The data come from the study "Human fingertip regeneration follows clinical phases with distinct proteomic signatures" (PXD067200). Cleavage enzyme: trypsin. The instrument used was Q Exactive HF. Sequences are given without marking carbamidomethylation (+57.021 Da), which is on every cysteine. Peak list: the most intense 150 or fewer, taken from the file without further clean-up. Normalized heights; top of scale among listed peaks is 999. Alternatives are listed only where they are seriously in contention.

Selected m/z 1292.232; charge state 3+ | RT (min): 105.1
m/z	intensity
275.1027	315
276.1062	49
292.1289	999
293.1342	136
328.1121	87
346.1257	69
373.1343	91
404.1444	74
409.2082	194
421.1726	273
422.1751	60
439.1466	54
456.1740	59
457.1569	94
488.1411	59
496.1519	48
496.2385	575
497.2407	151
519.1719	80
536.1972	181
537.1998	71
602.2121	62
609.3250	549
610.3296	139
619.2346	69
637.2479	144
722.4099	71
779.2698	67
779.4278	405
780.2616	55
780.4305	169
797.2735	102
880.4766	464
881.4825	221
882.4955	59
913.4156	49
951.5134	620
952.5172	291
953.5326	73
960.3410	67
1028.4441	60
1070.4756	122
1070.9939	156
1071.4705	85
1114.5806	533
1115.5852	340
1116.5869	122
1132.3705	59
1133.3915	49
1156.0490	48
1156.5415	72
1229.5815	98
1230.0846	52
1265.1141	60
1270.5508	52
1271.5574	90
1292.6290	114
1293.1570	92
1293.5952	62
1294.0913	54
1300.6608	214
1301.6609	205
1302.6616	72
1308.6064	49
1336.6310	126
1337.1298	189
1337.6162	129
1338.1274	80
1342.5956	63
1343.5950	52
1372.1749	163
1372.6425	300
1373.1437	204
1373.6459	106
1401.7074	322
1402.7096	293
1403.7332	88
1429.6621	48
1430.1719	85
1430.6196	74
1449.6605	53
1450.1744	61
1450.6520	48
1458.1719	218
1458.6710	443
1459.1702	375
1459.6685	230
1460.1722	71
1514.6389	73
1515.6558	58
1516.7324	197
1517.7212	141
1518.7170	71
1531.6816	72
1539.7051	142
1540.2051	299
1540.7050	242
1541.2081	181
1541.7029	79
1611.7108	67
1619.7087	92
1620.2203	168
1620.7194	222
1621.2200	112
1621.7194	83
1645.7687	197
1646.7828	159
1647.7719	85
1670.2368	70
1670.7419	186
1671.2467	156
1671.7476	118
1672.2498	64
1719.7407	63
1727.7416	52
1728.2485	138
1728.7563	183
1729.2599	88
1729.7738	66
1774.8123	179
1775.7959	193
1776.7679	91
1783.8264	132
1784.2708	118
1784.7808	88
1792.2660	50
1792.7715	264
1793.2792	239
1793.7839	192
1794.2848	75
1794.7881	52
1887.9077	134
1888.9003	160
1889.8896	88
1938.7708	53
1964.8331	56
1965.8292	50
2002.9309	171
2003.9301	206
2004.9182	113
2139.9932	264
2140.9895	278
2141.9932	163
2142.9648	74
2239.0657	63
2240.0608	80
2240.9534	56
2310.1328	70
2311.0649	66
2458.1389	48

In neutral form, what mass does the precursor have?
Multiplying (m/z − 1.00728) by 3 gives a neutral mass of 3873.674 Da.

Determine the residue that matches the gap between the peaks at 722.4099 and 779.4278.
It works out to 57.0179, which fits glycine (G) (residue mass 57.0215).

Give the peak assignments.
409.2082 is y(3), 496.2385 is y(4), 609.3250 is y(5), 722.4099 is y(6), 779.4278 is y(7), 880.4766 is y(8), 951.5134 is y(9), 1114.5806 is y(10), 1300.6608 is y(11), 1401.7074 is y(12), 1516.7324 is y(13), 1645.7687 is y(14), 1774.8123 is y(15), 1887.9077 is y(16), 2002.9309 is y(17), 2139.9932 is y(18), 2239.0657 is y(19), 1336.6310 is y(24)(2+), 1429.6621 is y(26)(2+), 1458.1719 is y(27)(2+), 1539.7051 is y(28)(2+), 1619.7087 is y(29)(2+), 1670.2368 is y(30)(2+), 1727.7416 is y(31)(2+), 1792.2660 is y(32)(2+), 292.1289 is b(2), 421.1726 is b(3), 536.1972 is b(4), 637.2479 is b(5), 797.2735 is b(6), 960.3410 is b(7), 275.1027 is b(2)-NH3, 404.1444 is b(3)-NH3, 519.1719 is b(4)-NH3, 619.2346 is b(5)-H2O, 779.2698 is b(6)-H2O, 780.2616 is b(6)-NH3, 328.1121 is internal-EDT-H2O, 346.1257 is internal-EDT, 373.1343 is internal-QED, 496.1519 is internal-CYGD, 276.1062 is b(2)-NH3 13C, 293.1342 is b(2) 13C, 422.1751 is b(3) 13C, 497.2407 is y(4) 13C, 537.1998 is b(4) 13C, 610.3296 is y(5) 13C, 780.4305 is y(7) 13C, 881.4825 is y(8) 13C, 952.5172 is y(9) 13C, 1115.5852 is y(10) 13C, 1116.5869 is y(10) 13C2, 1301.6609 is y(11) 13C, 1302.6616 is y(11) 13C2, 1337.1298 is y(24)(2+) 13C, 1402.7096 is y(12) 13C, 1430.1719 is y(26)(2+) 13C, 1458.6710 is y(27)(2+) 13C, 1459.1702 is y(27)(2+) 13C2, 1459.6685 is y(27)(2+) 13C3, 1540.2051 is y(28)(2+) 13C, 1540.7050 is y(28)(2+) 13C2, 1541.2081 is y(28)(2+) 13C3, 1620.2203 is y(29)(2+) 13C, 1620.7194 is y(29)(2+) 13C2, 1621.2200 is y(29)(2+) 13C3, 1646.7828 is y(14) 13C, 1670.7419 is y(30)(2+) 13C, 1671.2467 is y(30)(2+) 13C2, 1671.7476 is y(30)(2+) 13C3, 1728.2485 is y(31)(2+) 13C, 1728.7563 is y(31)(2+) 13C2, 1729.2599 is y(31)(2+) 13C3, 1888.9003 is y(16) 13C, 1889.8896 is y(16) 13C2, 2003.9301 is y(17) 13C, 2004.9182 is y(17) 13C2, 2140.9895 is y(18) 13C, 2141.9932 is y(18) 13C2, 2240.0608 is y(19) 13C

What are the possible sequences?
#1 YQEDTCYGDAGSAFAVHDLEEDTWYATGILSFDK	near certain

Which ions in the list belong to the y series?
y3, y4, y5, y6, y7, y8, y9, y10, y11, y12, y13, y14, y15, y16, y17, y18, y19, y24, y26, y27, y28, y29, y30, y31 and y32.

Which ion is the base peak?
m/z 292.1289: b(2), the first 2 residues (YQ), charge 1+.

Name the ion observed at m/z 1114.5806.
m/z 1114.5806 is y(10): the last 10 residues (YATGILSFDK), charge 1+.